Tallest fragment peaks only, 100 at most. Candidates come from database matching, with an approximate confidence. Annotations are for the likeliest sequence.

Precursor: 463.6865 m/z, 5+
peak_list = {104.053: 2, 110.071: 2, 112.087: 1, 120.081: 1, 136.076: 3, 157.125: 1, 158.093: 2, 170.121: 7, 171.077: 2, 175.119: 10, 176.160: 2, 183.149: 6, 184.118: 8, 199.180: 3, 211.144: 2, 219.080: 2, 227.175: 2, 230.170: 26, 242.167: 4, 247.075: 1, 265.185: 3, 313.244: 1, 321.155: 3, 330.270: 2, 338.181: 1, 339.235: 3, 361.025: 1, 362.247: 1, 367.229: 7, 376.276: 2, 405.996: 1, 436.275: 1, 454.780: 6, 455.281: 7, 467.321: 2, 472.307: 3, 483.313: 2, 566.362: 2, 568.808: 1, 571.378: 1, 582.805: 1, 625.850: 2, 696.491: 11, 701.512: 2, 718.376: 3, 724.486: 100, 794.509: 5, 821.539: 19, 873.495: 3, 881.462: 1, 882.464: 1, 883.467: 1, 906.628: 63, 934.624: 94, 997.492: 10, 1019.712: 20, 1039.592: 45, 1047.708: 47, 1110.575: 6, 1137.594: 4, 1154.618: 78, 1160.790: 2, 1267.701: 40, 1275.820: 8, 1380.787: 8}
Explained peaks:
104.053 → Imm-M
110.071 → Imm-H
112.087 → Imm-R-NH3
136.076 → Imm-Y
158.093 → y1-NH3
175.119 → y1
183.149 → PL-CO internal
184.118 → b1++
199.180 → LL-CO internal
211.144 → PL internal
219.080 → DM-CO internal
227.175 → LL internal
230.170 → cleaved tag
242.167 → b2+++
247.075 → DM internal
321.155 → y2-NH3
338.181 → y2
339.235 → a1
367.229 → b1
454.780 → y5++
455.281 → y5++ isotope
472.307 → NK[+229.1629] internal
568.808 → y7-H2O++
571.378 → NK[+229.1629]V internal
696.491 → a2
718.376 → DMNK[+229.1629] internal
724.486 → b2
794.509 → y4
821.539 → b3
906.628 → a4
934.624 → b4
1019.712 → a5
1039.592 → y6
1047.708 → b5
1137.594 → y7-NH3
1154.618 → y7
1160.790 → b6
1267.701 → y8
1275.820 → b7
1380.787 → y9
Candidate: [+229.1629]-HK[+229.1629]PLLIDMNK[+229.1629]VYR
Assignment confidence: secure, 99%
Could also be: -
Modified residues: a TMT 6/10/11-plex tag on the N-terminus, a TMT 6/10/11-plex tag on K2 and a TMT 6/10/11-plex tag on K10
Molecular formula: C98[13C]12H183N24[15N]3O24S
Error: -0.1 ppm
Cleavages seen: 11 of 12
From protein: Plectin (PLEC, Q15149)
Residues: 337-349
Observed mass: 2313.396 Da

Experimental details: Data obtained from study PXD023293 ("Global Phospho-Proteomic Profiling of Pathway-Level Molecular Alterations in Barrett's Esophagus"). Species sampled: Homo sapiens. Recorded for this sample: material: esophageal biopsy; multiplexed: Barrett's esophagus, paired adjacent normal and non-Barrett's control biopsies. The sample was digested using trypsin. MS instrument: Q Exactive HF-X. Where isotope peaks gave a fragment's charge, it was converted to its singly charged m/z.